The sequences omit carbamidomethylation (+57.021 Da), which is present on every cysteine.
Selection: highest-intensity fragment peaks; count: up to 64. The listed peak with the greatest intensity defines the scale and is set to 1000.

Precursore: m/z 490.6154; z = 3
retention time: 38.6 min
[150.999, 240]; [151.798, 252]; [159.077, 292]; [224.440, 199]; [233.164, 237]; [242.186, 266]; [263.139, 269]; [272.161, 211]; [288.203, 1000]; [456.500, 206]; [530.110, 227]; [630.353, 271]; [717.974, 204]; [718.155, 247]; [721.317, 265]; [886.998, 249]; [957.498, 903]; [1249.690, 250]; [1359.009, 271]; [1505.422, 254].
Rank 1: TGLLKPTELNDIR
Confidence: 90%
Calculated monoisotopic mass: 1468.8249 Da; Precursor error: -0.4 ppm; Explained intensity: 47%; Bond coverage: 5 of 12; Neutral mass: 1468.824 Da; Stretches of unproven order: T1-G2, L4-K5, P6-E8, L9-D11, I12-R13
Assigned peaks:
b(2)	159.08
int LK	242.19
b(3)	272.16
y(2)	288.20
y(5)	630.35
y(8)	957.50

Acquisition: Sample conditions: organism: Escherichia phage; strain: phi315; material: CsCl-purified phage particles; shiga toxin gene: absent. enzyme=trypsin. Setup: Orbitrap Fusion Lumos, HCD.